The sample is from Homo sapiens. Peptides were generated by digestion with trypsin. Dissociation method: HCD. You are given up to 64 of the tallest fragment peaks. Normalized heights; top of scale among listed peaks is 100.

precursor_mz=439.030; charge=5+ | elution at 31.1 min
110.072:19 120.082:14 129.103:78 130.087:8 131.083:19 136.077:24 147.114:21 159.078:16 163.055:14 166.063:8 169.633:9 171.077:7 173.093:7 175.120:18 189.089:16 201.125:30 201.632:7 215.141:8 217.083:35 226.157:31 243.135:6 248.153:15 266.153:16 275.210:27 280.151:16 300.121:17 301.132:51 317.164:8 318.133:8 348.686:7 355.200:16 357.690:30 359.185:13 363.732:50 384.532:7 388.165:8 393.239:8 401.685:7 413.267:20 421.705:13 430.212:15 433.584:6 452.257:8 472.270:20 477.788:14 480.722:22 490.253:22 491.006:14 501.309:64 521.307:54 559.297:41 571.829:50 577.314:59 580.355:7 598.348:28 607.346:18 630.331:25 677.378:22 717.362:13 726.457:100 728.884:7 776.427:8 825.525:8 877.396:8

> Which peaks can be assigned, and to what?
{"y1-H2O": 129.10, "y1-NH3": 130.09, "y1": 147.11, "y2": 275.21, "int(TSE-H2O)": 300.12, "int(TSE)": 318.13, "int(KPE)": 355.20, "y6^2+": 363.73, "b7-H2O^2+": 401.69, "y7^2+": 413.27, "int(PKPE)": 452.26, "y8^2+": 477.79, "b9-H2O^2+": 480.72, "y4": 501.31, "y9^2+": 521.31, "y10^2+": 571.83, "y11-H2O^2+": 598.35, "y11^2+": 607.35, "y13-H2O^2+": 677.38, "y6": 726.46, "y7": 825.53, "b8": 877.40}

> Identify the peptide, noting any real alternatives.
MKLEASC[+57.0215]GTATSEVPKPEKK
Assignment confidence: 99%
Other possibilities: none in contention